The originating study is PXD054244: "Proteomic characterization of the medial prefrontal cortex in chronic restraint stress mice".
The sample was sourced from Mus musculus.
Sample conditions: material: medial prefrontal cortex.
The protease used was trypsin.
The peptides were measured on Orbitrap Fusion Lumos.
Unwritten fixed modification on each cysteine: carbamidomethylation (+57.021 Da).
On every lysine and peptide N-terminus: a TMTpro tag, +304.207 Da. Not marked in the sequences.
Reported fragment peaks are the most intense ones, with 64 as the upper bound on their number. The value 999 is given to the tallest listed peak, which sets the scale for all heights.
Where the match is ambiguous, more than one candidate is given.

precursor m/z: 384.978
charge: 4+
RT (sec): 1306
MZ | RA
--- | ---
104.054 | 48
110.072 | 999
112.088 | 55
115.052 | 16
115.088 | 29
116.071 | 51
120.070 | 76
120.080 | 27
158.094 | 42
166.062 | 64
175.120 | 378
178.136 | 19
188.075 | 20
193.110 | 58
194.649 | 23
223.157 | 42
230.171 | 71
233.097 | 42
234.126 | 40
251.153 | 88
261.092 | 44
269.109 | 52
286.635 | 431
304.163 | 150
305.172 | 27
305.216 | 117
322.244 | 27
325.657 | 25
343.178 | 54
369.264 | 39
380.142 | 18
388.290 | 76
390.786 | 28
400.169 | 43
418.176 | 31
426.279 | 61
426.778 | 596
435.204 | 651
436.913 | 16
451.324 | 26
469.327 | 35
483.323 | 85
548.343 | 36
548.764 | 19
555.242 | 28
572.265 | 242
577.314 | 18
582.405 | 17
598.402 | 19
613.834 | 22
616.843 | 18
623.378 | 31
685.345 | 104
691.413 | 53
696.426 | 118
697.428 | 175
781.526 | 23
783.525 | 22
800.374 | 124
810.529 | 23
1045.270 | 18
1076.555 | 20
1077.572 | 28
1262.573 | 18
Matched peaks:
mz,ion
175.12,y1
304.16,y2
435.20,y3
572.27,y4
286.64,y4^2
685.35,y5
343.18,y5^2
800.37,y6
369.26,b1^2
426.78,b2^2
483.32,b3^2
158.09,y1-NH3
418.18,y3-NH3
555.24,y4-NH3
223.16,int. LH-CO
233.10,int. ME-CO
251.15,int. LH
261.09,int. ME
269.11,int. HM
104.05,imm M
110.07,imm H
112.09,imm R-NH3
305.22,intact tag
First choice: KDLHMER
Probability: 99%
Chemical formula: C54[13C]14H115N15[15N]4O18S | Monoisotopic mass: 1535.8739 Da | Explained intensity: 74% | Bond coverage: 6 of 6 | Protein: GTP-binding protein Rheb (Rheb, Q921J2) | Residues: 121-127 | Species: Mus musculus | Neutral mass: 1535.883 Da | Order not shown by the fragments: none